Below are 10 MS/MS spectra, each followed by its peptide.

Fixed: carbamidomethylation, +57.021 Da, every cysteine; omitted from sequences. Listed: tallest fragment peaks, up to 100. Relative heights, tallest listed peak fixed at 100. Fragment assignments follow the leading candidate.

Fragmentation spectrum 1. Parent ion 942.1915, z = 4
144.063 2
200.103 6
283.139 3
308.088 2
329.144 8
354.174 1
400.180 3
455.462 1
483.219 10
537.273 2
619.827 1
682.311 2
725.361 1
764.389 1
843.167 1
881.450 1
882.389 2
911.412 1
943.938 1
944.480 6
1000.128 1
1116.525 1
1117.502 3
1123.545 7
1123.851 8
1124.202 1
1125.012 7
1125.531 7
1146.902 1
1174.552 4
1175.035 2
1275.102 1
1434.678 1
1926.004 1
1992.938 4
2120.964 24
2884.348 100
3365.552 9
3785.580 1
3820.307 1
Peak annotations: 881.450 is y7; 725.361 is y12(2+); 911.412 is y15(2+) +ENE; 2120.964 is y19; 1125.012 is y20(2+) +Q; 1174.552 is y21(2+) +V; 2884.348 is y27; 200.103 is b2 +AQ; 329.144 is b3 +E; 400.180 is b4 +A; 682.311 is b7 +PGQ; 882.389 is b9 +AE; 283.139 is PGQ internal; 354.174 is APGQ internal; 483.219 is PGQAE internal
Proposed sequence: AQEAPGQAEPPAAAEVQGAGNENEPREADKSHPEQR - 0.90
Precursor error: -0.2 ppm
Order not shown by the fragments: A1-Q2, P5-Q7, A8-E9, P10-E15, G18-N21, E22-E24, P25-D29, K30-R36

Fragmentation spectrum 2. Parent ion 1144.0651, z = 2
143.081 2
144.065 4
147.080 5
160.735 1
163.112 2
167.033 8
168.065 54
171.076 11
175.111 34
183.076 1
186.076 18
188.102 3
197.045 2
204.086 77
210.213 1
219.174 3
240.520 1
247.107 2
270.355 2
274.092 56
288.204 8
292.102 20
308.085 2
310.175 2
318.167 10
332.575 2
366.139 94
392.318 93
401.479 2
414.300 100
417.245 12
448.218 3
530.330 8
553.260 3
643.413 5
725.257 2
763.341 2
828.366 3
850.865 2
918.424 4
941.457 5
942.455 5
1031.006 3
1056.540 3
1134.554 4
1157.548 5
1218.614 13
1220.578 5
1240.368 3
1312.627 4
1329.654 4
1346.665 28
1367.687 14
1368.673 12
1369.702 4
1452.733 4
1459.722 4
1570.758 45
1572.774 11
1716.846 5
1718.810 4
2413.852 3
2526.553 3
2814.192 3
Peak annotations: 288.204 is y2 +LR; 417.245 is y3 +E; 530.330 is y4 +I; 643.413 is y5 +I; 1218.614 is y10; 1346.665 is y11 +Q; 1716.846 is y14 +EQL; 310.175 is b3 +(-17.03)-QVV; 828.366 is b8; 941.457 is b9 +L; 1329.654 is y11-17; 553.260 is b6-18; 942.455 is b9 isotope
Proposed sequence: (-17.03)-QVVSSSEQLQSCQAEIIELR - 0.90
Precursor error: -0.2 ppm
Order not shown by the fragments: Q1-V3, E7-Q8, S11-E15, L19-R20

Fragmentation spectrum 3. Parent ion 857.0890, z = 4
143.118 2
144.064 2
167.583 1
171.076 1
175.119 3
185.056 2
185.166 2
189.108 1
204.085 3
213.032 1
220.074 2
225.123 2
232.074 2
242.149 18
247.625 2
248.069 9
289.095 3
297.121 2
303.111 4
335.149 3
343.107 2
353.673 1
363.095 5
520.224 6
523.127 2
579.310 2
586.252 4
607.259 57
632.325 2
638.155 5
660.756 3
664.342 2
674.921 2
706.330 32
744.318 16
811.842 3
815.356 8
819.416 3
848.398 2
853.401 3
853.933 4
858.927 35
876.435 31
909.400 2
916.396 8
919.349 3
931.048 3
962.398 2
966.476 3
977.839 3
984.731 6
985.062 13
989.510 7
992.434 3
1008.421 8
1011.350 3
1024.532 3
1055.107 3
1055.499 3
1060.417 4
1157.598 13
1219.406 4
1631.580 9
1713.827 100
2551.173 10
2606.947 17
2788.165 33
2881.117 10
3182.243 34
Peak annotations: 175.119 is y1 +R; 335.149 is y2 +C; 520.224 is y4 +GQ; 607.259 is y5 +S; 706.330 is y6 +V; 353.673 is y6(2+); 819.416 is y7 +L; 876.435 is y8 +G; 989.510 is y9 +L; 1157.598 is y11 +PA; 579.310 is y11(2+); 2788.165 is y26; 248.069 is b2 +SC; 363.095 is b3 +D; 523.127 is b4 +C; 638.155 is b5 +D; 2606.947 is b24; 220.074 is a2; 242.149 is ALG internal
Proposed sequence: SCDCDPM(+15.99)GSQDGGRCDSHDDPALGLVSGQCR - 0.90
Precursor error: +1.1 ppm
Order not shown by the fragments: S1-C2, P6-D20, P21-A22, G28-Q29

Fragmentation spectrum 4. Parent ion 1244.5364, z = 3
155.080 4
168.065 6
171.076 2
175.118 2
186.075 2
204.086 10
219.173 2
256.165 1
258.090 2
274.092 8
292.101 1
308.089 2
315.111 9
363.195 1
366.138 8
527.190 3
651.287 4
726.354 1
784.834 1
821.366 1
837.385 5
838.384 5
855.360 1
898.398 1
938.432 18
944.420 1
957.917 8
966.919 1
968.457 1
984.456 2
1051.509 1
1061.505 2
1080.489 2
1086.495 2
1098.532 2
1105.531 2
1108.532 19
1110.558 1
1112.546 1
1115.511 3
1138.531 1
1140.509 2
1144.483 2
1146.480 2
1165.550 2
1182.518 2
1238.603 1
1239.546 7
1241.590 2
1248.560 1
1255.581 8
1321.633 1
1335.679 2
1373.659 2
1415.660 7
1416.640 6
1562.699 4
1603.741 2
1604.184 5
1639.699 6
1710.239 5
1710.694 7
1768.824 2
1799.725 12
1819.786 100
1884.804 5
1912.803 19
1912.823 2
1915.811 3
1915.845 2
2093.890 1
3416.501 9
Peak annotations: 175.118 is y1 +R; 363.195 is y3 +ST; 651.287 is y5 +CQ; 837.385 is y7 +SV; 938.432 is y8 +T; 1051.509 is y9 +I; 1108.532 is y10 +G; 1562.699 is y13 +FCF; 1819.786 is y15 +PC; 155.080 is b2 +GP; 315.111 is b3 +C; 527.190 is b5 +PD; 1144.483 is b10; 784.834 is b14(2+); 1639.699 is b15 +A; 1799.725 is b16 +C; 1912.803 is b17 +L; 1915.845 is y16-17; 1884.804 is a17; 258.090 is PC internal; 838.384 is y7 isotope
Proposed sequence: GPCPDGHFYLEHSAACLPCFCFGITSVCQSTR - 0.99
Precursor error: -0.3 ppm
Order not shown by the fragments: G1-P2, P4-D5, G6-L10, E11-A14, P18-C19, F20-F22, S26-V27, C28-Q29, S30-T31

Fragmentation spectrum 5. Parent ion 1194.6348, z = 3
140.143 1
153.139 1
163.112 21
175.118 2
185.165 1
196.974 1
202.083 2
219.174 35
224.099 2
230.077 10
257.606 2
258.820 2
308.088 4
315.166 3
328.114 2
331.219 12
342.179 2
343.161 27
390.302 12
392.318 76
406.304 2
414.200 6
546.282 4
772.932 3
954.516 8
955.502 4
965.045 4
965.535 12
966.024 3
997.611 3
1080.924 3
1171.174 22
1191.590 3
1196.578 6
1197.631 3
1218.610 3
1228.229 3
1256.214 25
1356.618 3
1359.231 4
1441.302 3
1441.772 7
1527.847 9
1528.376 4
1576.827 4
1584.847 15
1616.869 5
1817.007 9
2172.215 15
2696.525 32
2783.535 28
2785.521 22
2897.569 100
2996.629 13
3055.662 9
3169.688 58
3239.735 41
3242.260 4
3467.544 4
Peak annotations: 175.118 is y1 +R; 331.219 is y2 +R; 546.282 is y9(2+); 772.932 is y13(2+); 965.045 is y17(2+); 1171.174 is y21(2+); 1256.214 is y23(2+) +GL; 2696.525 is y25 +GQ; 2783.535 is y26 +S; 2897.569 is y27 +N; 2996.629 is y28 +V; 1584.847 is y30(2+) +DG; 3239.735 is y31 +A; 230.077 is b2 +ND; 343.161 is b3 +L; 414.200 is b4 +A; 1527.847 is y13-17; 202.083 is a2; 315.166 is a3
Proposed sequence: NDLADGVNSGQGLGIEIIGTLQLVLCVLATTDRR - 0.90
Precursor error: -1.6 ppm
Order not shown by the fragments: N1-D2, D5-G6, G10-Q11, G12-L13, G14-I17, I18-L21, Q22-L25, C26-D32

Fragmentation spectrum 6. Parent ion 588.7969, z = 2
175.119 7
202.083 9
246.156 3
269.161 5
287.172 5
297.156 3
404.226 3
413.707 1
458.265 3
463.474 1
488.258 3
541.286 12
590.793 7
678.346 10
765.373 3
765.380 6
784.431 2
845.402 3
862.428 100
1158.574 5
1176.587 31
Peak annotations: 175.119 is y1 +R; 404.226 is y3 +QT; 541.286 is y4 +H; 678.346 is y5 +H; 765.373 is y6 +S; 862.428 is y7 +P; 488.258 is y8(2+) +L; 202.083 is b3 +GGS; 845.402 is y7-17; 297.156 is b4-18; 1176.587 is prec
Proposed sequence: GGSLPSHHQTR - 0.99
Precursor error: -0.3 ppm
Order not shown by the fragments: G1-S3, Q9-T10

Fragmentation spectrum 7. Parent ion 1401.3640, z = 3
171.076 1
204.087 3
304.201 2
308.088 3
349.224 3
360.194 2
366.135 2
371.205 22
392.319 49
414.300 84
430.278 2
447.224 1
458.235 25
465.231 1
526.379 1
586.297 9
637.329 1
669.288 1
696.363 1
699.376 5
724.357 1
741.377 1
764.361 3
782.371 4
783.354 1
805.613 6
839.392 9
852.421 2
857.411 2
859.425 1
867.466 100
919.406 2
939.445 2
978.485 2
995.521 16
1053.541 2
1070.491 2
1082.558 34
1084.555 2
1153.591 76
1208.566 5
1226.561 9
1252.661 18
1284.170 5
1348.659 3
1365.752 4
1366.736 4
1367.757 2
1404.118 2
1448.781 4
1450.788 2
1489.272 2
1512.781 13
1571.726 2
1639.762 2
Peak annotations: 458.235 is y4; 586.297 is y5 +Q; 699.376 is y6 +L; 867.466 is y8 +PA; 995.521 is y9 +Q; 1082.558 is y10 +S; 1153.591 is y11 +A; 1252.661 is y12 +V; 1365.752 is y13 +L; 1512.781 is y14 +M(+15.99); 465.231 is b4; 857.411 is b8; 1226.561 is b12; 978.485 is y9-17; 1448.781 is y14-64; 360.194 is b3-18; 447.224 is b4-18; 782.371 is b7-18; 839.392 is b8-18; 1208.566 is b12-18
Proposed sequence: YTLSYTAGPQGSPLSDPDVQITGNNIM(+15.99)LVASQPALQGPER - 0.90
Precursor error: +1.5 ppm
Order not shown by the fragments: Y1-S4, Y5-G8, P9-S12, P13-I26, P33-A34, G37-R40

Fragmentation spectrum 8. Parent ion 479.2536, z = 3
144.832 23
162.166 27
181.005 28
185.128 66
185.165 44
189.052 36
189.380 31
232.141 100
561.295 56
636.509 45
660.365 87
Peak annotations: 232.141 is y2 +GR; 185.128 is b2 +AL; 660.365 is b6
Proposed sequence: ALQSLFREMGAGR - 0.90
Precursor error: -0.8 ppm
Order not shown by the fragments: A1-L2, Q3-F6, R7-A11, G12-R13

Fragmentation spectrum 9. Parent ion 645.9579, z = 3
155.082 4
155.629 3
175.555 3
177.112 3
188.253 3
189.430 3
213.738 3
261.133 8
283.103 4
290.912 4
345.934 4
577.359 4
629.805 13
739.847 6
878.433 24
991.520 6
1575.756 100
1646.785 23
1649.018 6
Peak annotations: 629.805 is y10(2+); 739.847 is y12(2+) +GY; 1575.756 is y13 +P; 1646.785 is y14 +A; 155.082 is PG internal
Proposed sequence: ECAPGYWGLPEQGCRR - 0.90
Precursor error: +0.1 ppm
Order not shown by the fragments: E1-C2, G5-Y6, W7-R16

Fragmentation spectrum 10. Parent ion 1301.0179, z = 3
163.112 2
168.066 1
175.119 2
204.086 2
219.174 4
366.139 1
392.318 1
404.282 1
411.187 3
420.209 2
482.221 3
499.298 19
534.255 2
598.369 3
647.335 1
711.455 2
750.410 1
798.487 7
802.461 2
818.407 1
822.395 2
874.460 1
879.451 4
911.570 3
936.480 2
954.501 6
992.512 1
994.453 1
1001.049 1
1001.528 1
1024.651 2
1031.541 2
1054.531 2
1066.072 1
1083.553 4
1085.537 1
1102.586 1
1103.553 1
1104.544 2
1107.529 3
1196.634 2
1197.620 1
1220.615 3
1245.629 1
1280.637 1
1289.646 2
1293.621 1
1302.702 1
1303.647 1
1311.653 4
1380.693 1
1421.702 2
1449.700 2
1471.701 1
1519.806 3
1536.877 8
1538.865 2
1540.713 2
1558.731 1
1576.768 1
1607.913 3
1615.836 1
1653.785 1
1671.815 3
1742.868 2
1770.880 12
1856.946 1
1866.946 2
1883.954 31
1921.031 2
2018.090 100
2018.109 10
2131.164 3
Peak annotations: 175.119 is y1 +R; 499.298 is y4 +PVQ; 598.369 is y5 +V; 711.455 is y6 +L; 798.487 is y7 +S; 911.570 is y8 +L; 1024.651 is y9 +L; 1536.877 is y14; 1607.913 is y15 +A; 1921.031 is y18 +PTD; 2018.090 is y19 +P; 2131.164 is y20 +L; 1066.072 is y20(2+); 750.410 is b7; 879.451 is b8 +E; 936.480 is b9 +G; 1083.553 is b10 +F; 1196.634 is b11 +L; 1311.653 is b12 +D; 1471.701 is b13 +C; 1558.731 is b14 +S; 1671.815 is b15 +L; 1770.880 is b16 +V; 1883.954 is b17 +L; 1001.049 is y19-17(2+); 647.335 is b12-18(2+); 1540.713 is b14-18; 1653.785 is b15-18; 411.187 is PPTD internal
Proposed sequence: GELLHSLEGFLDCSLVLPPTDAPSEQALLSLVPVQR - 0.99
Precursor error: -0.6 ppm
Order not shown by the fragments: G1-L7, P19-D21, P23-A27, P33-Q35

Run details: Sample from Homo sapiens. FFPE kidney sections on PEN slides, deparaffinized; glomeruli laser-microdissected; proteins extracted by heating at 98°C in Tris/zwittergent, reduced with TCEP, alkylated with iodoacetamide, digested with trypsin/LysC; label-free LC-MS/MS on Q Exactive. Protease: trypsin. Instrument for these spectra: Q Exactive.